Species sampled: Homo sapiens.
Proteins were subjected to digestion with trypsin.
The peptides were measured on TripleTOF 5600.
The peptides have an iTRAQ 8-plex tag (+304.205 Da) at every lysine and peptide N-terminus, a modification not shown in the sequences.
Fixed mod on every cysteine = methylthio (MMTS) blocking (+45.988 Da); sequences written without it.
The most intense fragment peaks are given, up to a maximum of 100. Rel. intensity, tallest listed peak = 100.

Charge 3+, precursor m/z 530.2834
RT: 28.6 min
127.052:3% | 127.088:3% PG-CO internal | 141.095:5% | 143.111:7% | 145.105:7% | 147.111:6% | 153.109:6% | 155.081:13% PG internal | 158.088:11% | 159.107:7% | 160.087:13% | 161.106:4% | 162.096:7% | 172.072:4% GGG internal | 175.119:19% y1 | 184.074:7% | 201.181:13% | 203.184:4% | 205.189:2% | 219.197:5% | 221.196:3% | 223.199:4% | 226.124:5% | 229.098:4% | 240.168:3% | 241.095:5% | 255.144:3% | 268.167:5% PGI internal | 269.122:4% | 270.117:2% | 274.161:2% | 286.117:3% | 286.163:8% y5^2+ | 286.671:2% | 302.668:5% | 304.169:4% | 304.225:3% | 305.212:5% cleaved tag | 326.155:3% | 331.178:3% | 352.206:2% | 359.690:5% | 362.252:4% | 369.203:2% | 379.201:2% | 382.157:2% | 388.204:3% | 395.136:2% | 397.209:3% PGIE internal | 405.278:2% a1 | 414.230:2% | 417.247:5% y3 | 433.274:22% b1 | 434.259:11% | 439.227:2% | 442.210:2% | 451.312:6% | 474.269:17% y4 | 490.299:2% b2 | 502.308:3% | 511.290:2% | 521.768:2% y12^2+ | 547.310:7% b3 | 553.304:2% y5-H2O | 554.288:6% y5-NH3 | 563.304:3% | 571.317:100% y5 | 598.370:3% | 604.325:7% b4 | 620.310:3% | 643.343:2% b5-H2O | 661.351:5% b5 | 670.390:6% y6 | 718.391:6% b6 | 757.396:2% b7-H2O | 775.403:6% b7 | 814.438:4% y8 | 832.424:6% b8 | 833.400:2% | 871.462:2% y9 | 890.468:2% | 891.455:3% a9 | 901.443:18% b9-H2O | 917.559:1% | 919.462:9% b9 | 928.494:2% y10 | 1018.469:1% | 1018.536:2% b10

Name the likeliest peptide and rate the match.
QGGGGGGGSVPGIER (prob. 99%)

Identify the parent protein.
Heterogeneous nuclear ribonucleoprotein M (HNRNPM, P52272), residues 389 to 403.

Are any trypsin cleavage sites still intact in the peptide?
Zero missed sites.

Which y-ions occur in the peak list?
y1, y3, y4, y5, y6, y8, y9, y10 and y12.

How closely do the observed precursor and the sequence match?
The computed m/z is 530.2830; the error is therefore +0.7 ppm.